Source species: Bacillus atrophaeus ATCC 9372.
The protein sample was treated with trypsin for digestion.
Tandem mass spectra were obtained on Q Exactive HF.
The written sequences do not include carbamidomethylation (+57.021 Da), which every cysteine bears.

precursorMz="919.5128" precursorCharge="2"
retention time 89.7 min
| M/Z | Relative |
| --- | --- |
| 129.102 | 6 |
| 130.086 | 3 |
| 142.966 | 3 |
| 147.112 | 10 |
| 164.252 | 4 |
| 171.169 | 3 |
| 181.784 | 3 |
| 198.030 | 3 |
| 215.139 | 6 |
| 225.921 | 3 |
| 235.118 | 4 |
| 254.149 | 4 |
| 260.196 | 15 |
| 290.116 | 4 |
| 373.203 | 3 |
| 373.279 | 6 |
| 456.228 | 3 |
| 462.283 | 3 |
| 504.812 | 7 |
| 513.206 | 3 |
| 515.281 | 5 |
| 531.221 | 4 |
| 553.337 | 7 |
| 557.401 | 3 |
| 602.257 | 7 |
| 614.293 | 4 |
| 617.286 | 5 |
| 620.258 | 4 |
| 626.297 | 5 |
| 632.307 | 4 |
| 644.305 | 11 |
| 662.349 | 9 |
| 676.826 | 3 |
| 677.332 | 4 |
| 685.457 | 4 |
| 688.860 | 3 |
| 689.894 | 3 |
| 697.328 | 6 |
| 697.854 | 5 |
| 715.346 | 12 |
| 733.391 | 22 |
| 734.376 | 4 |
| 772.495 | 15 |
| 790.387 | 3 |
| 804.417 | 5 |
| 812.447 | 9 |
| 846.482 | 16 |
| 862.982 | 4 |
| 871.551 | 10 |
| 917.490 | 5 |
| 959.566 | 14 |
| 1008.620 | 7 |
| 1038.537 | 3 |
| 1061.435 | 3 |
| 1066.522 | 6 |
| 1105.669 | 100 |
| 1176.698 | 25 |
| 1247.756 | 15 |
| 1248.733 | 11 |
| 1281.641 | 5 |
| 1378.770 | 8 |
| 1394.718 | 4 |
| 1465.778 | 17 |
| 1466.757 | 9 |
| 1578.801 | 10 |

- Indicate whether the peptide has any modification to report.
  No reportable modification.

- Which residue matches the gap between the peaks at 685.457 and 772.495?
  Here the gap is 87.038, a match for serine (S) with its residue mass of 87.032.

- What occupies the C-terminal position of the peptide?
  K (lysine).

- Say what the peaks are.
  147.11 → y1
260.20 → y2
373.28 → y3
557.40 → y5
685.46 → y7
772.50 → y8
871.55 → y9
1008.62 → y10
504.81 → y10++
1105.67 → y11
553.34 → y11++
1176.70 → y12
1247.76 → y13
1378.77 → y14
689.89 → y14++
812.45 → y17++
862.98 → y18++
215.14 → b2
373.20 → b4
1066.52 → b11
1281.64 → b14
1394.72 → b15
697.85 → b15++
733.39 → b16++
1578.80 → b17
129.10 → y1-H2O
130.09 → y1-NH3
254.15 → b3-H2O
644.31 → b7-H2O
715.35 → b8-H2O
632.31 → b14-H2O++
688.86 → b15-H2O++
1038.54 → a11
235.12 → int(PH)
290.12 → int(SMA)

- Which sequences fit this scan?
  LTGTSMAAPHVSGALALIK
Confidence: 0.99

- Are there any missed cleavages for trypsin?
  Count: 0.

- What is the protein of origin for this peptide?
  Intracellular serine protease (BATR1942_04315, A0ABM5LVQ0), residues 242 to 260.

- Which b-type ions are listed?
  b2, b4, b11, b14, b15, b16 and b17.

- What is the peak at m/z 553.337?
  The peak at m/z 553.337 is assigned to y11++, which represents the last 11 residues (PHVSGALALIK), charge 2+.